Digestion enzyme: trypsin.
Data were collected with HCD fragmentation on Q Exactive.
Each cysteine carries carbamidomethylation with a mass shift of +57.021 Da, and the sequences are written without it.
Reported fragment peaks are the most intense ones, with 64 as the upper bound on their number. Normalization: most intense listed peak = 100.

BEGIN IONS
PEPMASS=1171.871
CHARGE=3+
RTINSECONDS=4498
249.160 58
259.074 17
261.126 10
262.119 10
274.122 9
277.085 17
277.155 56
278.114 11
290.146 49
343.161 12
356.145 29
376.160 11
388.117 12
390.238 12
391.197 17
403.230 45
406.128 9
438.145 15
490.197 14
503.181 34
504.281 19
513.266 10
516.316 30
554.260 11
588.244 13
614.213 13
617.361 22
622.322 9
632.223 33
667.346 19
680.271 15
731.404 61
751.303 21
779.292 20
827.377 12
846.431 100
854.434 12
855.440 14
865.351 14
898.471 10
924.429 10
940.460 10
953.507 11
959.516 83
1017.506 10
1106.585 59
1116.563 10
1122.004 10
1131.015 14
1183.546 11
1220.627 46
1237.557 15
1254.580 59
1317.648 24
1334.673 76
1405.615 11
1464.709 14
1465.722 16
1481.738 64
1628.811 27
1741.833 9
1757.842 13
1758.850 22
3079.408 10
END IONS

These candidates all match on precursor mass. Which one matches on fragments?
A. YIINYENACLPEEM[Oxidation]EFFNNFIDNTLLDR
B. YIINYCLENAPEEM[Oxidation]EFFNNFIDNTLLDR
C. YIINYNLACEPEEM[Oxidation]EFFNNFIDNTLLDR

Candidate B.

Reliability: high, 99%
Interpreted peaks: 290.146 [y2], 403.230 [y3], 516.316 [y4], 617.361 [y5], 731.404 [y6], 846.431 [y7], 959.516 [y8], 1106.585 [y9], 1220.627 [y10], 1334.673 [y11], 1481.738 [y12], 1628.811 [y13], 1757.842 [y14], 277.155 [b2], 390.238 [b3], 504.281 [b4], 667.346 [b5], 827.377 [b6], 940.460 [b7], 1183.546 [b9], 1254.580 [b10], 1317.648 [y11-NH3], 1464.709 [y12-NH3], 1122.004 [y18-NH3 2+], 1237.557 [b10-NH3], 249.160 [a2], 259.074 [internal-EM[Oxidation]-H2O], 262.119 [internal-FN], 274.122 [internal-CL], 277.085 [internal-EM[Oxidation]], 278.114 [internal-NY], 343.161 [internal-IDN], 356.145 [internal-PEE], 376.160 [internal-FNN], 388.117 [internal-EEM[Oxidation]-H2O], 391.197 [internal-INY], 406.128 [internal-EEM[Oxidation]], 438.145 [internal-NYC], 503.181 [internal-PEEM[Oxidation]], 632.223 [internal-PEEM[Oxidation]E], 779.292 [internal-PEEM[Oxidation]EF], 1465.722 [y12-NH3 isotope], 1758.850 [y14 isotope]